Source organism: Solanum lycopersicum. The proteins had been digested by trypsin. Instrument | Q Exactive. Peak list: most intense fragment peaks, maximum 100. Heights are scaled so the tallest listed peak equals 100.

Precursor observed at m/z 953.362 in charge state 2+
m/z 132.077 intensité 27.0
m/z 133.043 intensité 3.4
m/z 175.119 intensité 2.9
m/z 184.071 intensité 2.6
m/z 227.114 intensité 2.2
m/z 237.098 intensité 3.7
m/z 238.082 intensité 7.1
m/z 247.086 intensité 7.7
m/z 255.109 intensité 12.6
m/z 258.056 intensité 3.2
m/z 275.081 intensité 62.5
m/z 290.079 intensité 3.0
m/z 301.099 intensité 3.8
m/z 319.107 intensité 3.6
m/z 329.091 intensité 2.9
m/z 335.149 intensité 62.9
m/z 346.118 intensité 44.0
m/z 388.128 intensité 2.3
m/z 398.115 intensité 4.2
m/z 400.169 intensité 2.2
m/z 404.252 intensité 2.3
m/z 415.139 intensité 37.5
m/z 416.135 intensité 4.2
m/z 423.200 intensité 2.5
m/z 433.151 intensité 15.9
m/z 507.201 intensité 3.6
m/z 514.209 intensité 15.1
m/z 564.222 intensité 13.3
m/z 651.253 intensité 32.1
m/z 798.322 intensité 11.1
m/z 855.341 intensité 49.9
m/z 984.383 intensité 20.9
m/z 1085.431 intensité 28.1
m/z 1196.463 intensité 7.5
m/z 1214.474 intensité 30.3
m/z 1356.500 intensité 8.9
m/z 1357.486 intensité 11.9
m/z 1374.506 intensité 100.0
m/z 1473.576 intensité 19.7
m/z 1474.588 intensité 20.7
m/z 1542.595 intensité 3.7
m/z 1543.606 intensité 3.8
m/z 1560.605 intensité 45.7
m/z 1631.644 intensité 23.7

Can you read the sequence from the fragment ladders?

The precursor, m/z 953.362 with charge state 2+, has neutral mass 1904.709 Da.

y series from the C-terminal end, starting value H2O + H+ (19.018):
y1 175.119: +156.101 = R
y2 335.149: +160.030 = C(+57.02)
y4 507.201: +172.052 = a gap that may be D + G (this step gives no order)
y5 564.222: +57.021 = G
y6 651.253: +87.031 = S
y7 798.322: +147.069 = F
y8 855.341: +57.019 = G
y9 984.383: +129.042 = E
y10 1085.431: +101.048 = T
y11 1214.474: +129.043 = E
y12 1374.506: +160.032 = C(+57.02)
y13 1473.576: +99.070 = V
y14 1560.605: +87.029 = S
y15 1631.644: +71.039 = A
MH+ - last y ion: 274.07 = a gap that may be C(+57.02) + N (this step gives no order)

b series, read from the N-terminus, starting from a proton (1.007):
b2 275.081: +274.074 = a gap that may be C(+57.02) + N (this step gives no order)
b3 346.118: +71.037 = A
b4 433.151: +87.033 = S

That gives <274.074>ASVC[+57.0215]ETEGFSG<172.052>C[+57.0215]R; these steps do not settle the rest.

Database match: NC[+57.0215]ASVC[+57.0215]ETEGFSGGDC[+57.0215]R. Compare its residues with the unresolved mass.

274.074 = NC[+57.0215] (calculated 274.074)
172.052 = GD (calculated 172.048)
Its calculated mass is 1904.709 Da, and the precursor gives 1904.709.

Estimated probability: 99%
Fragment annotation: 175.119 [y1]; 335.149 [y2]; 507.201 [y4]; 564.222 [y5]; 651.253 [y6]; 798.322 [y7]; 855.341 [y8]; 984.383 [y9]; 1085.431 [y10]; 1214.474 [y11]; 1374.506 [y12]; 1473.576 [y13]; 1560.605 [y14]; 1631.644 [y15]; 275.081 [b2]; 346.118 [b3]; 433.151 [b4]; 1196.463 [y11-H2O]; 1356.500 [y12-H2O]; 1357.486 [y12-NH3]; 1542.595 [y14-H2O]; 258.056 [b2-NH3]; 329.091 [b3-NH3]; 415.139 [b4-H2O]; 514.209 [b5-H2O]; 247.086 [a2]; 290.079 [int. C[+57.0215]E]; 301.099 [int. C[+57.0215]AS-H2O]; 319.107 [int. C[+57.0215]AS]; 133.043 [imm C(cam)]; 1474.588 [y13 isotope]; 1543.606 [y14-H2O isotope]